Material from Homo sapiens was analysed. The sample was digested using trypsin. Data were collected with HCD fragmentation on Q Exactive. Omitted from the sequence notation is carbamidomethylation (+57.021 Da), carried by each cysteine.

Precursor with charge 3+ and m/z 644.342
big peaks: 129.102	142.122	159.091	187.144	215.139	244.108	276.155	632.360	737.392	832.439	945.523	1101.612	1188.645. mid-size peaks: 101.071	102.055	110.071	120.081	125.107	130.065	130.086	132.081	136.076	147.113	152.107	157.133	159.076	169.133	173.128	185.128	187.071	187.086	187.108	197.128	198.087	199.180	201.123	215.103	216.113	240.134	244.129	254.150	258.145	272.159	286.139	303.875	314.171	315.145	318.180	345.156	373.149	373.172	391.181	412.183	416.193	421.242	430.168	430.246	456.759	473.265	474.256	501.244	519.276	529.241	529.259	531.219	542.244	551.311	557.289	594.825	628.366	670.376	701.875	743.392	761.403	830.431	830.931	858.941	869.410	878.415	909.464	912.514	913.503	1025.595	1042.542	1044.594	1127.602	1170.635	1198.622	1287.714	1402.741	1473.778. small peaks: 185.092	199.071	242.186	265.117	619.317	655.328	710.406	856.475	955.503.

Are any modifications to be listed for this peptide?
The answer is no.

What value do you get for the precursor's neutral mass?
1930.004 Da, from (m/z − 1.00728) × 3.

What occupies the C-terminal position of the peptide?
That is lysine (K).

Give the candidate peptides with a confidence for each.
- LTGWADVSGVLAELKDEK - secure

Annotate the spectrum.
102.055: Imm-E, 129.102: y1-H2O, 130.086: y1-NH3, 147.113: y1, 157.133: int. LA-CO, 159.076: int. TG, 159.091: Imm-W, 185.128: int. LA, 187.071: int. AD, 187.108: int. VS, 187.144: a2, 197.128: b2-H2O, 215.103: int. DV, 215.139: b2, 216.113: int. GW-CO, 242.186: int. LK, 244.108: int. GW, 244.129: int. KD, 254.150: b3-H2O, 258.145: y2-H2O, 272.159: b3, 276.155: y2, 286.139: int. ADV, 314.171: int. LAE, 315.145: int. GWA, 345.156: int. TGW, 373.149: int. WAD, 373.172: y3-H2O, 391.181: y3, 416.193: int. TGWA, 430.168: int. GWAD, 473.265: y8(2+), 519.276: y4, 551.311: y10(2+), 594.825: y11(2+), 632.360: y5, 701.875: y13(2+), 737.392: y14(2+), 743.392: y6-H2O, 761.403: y6, 830.431: y15(2+), 830.931: y15(2+) iso1, 832.439: y7, 858.941: y16(2+), 869.410: b9-H2O, 909.464: y17(2+), 945.523: y8, 1044.594: y9, 1101.612: y10, 1188.645: y11, 1287.714: y12, 1402.741: y13, 1473.778: y14

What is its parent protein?
Solute carrier family 2, facilitated glucose transporter member 4 (SLC2A4, P14672), residues 247 to 264.

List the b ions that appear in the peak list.
b2 and b3.

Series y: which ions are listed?
y1, y2, y3, y4, y5, y6, y7, y8, y9, y10, y11, y12, y13, y14, y15, y16 and y17.

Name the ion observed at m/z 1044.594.
m/z 1044.594 is assigned as y9, that is, the last 9 residues (VLAELKDEK), charge 1+.